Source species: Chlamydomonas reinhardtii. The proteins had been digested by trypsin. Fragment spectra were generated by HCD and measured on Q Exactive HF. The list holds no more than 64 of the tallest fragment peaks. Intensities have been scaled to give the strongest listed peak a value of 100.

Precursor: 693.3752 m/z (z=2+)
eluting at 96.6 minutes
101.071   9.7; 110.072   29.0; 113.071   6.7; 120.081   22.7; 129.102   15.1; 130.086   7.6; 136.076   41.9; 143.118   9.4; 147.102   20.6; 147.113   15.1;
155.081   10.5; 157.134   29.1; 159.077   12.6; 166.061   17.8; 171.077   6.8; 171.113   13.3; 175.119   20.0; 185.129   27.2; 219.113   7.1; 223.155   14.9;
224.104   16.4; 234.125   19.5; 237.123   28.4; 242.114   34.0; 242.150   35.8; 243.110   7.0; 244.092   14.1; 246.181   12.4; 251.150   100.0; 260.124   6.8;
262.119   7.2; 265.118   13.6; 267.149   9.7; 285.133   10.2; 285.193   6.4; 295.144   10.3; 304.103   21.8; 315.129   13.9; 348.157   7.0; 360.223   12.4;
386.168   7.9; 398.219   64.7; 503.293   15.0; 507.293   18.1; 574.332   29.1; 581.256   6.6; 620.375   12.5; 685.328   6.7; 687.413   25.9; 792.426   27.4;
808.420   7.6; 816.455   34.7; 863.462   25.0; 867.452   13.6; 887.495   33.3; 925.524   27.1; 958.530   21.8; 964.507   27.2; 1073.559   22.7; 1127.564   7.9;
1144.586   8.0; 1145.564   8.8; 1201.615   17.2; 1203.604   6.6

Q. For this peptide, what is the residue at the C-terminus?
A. Arginine, symbol R.

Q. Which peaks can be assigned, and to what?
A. {"a2": 157.134, "y1": 175.119, "b2": 185.129, "b3": 242.150, "internal GAD": 244.092, "internal AGAD": 315.129, "y5": 503.293, "y6": 574.332, "y7": 687.413, "y8": 816.455, "y9": 887.495, "y10": 958.530, "y11": 1073.559, "y12-NH3": 1127.564, "y12": 1144.586, "y13": 1201.615}

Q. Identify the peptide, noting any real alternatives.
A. LAGADAAELASAAVR 99%